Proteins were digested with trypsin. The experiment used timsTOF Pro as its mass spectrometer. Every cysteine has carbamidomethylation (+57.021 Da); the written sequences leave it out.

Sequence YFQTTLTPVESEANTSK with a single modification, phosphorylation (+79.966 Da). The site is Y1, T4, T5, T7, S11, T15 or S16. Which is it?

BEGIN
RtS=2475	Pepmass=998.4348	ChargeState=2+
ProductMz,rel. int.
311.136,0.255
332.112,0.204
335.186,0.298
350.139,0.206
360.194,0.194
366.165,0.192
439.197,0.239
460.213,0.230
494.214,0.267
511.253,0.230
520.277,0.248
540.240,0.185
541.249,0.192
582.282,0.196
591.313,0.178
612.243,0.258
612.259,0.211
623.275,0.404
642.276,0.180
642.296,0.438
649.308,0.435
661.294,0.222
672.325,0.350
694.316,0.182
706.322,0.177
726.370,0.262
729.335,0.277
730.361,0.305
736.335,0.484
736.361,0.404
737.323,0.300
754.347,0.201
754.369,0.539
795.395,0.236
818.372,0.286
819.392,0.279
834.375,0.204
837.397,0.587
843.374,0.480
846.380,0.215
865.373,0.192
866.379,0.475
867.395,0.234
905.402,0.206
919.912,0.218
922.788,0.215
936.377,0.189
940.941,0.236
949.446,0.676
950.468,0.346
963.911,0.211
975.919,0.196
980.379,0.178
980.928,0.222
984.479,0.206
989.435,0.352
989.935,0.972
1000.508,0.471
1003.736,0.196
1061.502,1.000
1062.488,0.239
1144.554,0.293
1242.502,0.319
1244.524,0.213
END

The evidence from b6 at 754.369 and y11 at 1242.502 fits T7 and not T5. The evidence from b4 at 540.240, b6 at 754.369 and y11 at 1242.502 fits T7 and not T4. It is T7, and not S11, that fits y7 at 736.335, y8 at 865.373 and y10 at 1061.502. So it is T7: YFQTTLT[Phospho]PVESEANTSK.

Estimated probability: 0.98
Labelled peaks:
1061.502 y10
989.935 parent-17^2+
949.446 parent-98^2+
837.397 b7-98
754.369 b6
736.335 y7
843.374 y15^2+
649.308 y6
623.275 b5-18
736.361 b6-18
989.435 parent-18^2+
1242.502 y11
730.361 y14-98^2+
335.186 y3
1144.554 y11-98
726.370 a6
311.136 b2
520.277 y5
439.197 b3
834.375 y15-18^2+
865.373 y8
540.240 b4